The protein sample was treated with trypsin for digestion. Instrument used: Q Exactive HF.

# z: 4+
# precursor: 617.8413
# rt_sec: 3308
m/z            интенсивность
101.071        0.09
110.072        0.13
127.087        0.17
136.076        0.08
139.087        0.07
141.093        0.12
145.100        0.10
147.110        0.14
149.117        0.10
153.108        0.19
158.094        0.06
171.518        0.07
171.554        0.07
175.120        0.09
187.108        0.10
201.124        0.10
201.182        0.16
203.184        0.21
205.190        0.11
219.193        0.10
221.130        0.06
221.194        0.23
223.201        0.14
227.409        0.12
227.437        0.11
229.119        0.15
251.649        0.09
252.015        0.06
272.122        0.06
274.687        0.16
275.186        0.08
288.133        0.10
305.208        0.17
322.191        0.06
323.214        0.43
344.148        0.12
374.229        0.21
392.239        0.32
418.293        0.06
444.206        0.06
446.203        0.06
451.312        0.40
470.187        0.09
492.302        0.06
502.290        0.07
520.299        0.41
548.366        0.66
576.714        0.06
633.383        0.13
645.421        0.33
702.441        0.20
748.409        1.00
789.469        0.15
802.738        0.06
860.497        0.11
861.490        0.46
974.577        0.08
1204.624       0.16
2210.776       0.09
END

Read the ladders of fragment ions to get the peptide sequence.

The precursor appears at m/z 617.8413 with charge 4+; its neutral mass is 2467.336 Da.

y series, reading in from the C-terminus, initial value water plus a proton (19.018):
y1 451.312: +432.294 = K(+304.21)
y2 548.366: +97.054 = P
y3 645.421: +97.055 = P
y4 702.441: +57.020 = G
y5 789.469: +87.028 = S
y6 860.497: +71.028 = A
Delta (MH+ - last y): 1607.85 = unidentified residues

The b ions, taken from the N-terminus, build up from a proton (1.007):
b1 392.239: +391.232 = S with the terminal +304.21
b2 520.299: +128.060 = Q
b3 633.383: +113.084 = L/I
b4 748.409: +115.026 = D
b5 861.490: +113.081 = L/I
b6 974.577: +113.087 = L/I
b8 1204.624: +230.047 = perhaps D + D

b 1204.624 plus y 860.497 differs from the neutral mass plus two protons by 404.23 = unidentified residues

Combined: [+304.2054]-SQLDLL[gap 230.047][gap 404.23]ASGPPK[+304.2054]. These steps give only the mass of each gap. Each L may be isoleucine.

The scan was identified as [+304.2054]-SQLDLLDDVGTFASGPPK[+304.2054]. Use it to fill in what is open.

Gap 230.047 -> DD (230.054)
Gap 404.23 -> VGTF (404.206)
Whole peptide: calculated 2467.342 Da, measured 2467.336.

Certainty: 0.99
Ions assigned: [(101.071, "imm(Q)"), (201.124, "int. LD-28"), (229.119, "int. LD"), (272.122, "int. DVG"), (274.687, "y2(2+)"), (305.208, "whole tag"), (323.214, "y3(2+)"), (392.239, "b1"), (451.312, "y1"), (492.302, "a2"), (502.290, "b2-18"), (520.299, "b2"), (548.366, "y2"), (633.383, "b3"), (645.421, "y3"), (702.441, "y4"), (748.409, "b4"), (789.469, "y5"), (860.497, "y6"), (861.490, "b5"), (974.577, "b6"), (1204.624, "b8")]